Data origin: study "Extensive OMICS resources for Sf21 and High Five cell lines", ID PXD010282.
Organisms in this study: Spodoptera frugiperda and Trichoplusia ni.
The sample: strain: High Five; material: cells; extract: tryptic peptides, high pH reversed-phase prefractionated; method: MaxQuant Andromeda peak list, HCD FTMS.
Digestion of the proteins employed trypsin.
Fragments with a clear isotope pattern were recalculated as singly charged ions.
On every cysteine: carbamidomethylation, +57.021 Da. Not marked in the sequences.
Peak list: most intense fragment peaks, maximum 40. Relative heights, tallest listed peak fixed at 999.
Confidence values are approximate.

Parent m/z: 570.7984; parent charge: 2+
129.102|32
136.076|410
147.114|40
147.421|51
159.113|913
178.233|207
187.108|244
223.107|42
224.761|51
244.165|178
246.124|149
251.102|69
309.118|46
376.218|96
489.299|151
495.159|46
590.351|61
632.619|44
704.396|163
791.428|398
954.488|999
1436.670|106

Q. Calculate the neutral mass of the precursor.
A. 1139.582 Da, from (m/z − 1.00728) × 2.

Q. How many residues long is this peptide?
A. The peptide is 11 residues long.

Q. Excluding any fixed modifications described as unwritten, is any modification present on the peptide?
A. No modification to report.

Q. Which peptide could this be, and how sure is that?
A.
1) SVYSNTLSAAK (secure, 99%)

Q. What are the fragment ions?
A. 129.10 -> y1-H2O; 136.08 -> imm. Y; 147.11 -> y1; 159.11 -> a2; 187.11 -> b2; 223.11 -> internal-YS-CO; 251.10 -> internal-YS; 376.22 -> y4; 489.30 -> y5; 590.35 -> y6; 704.40 -> y7; 791.43 -> y8; 954.49 -> y9

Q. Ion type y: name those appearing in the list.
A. y1, y4, y5, y6, y7, y8 and y9.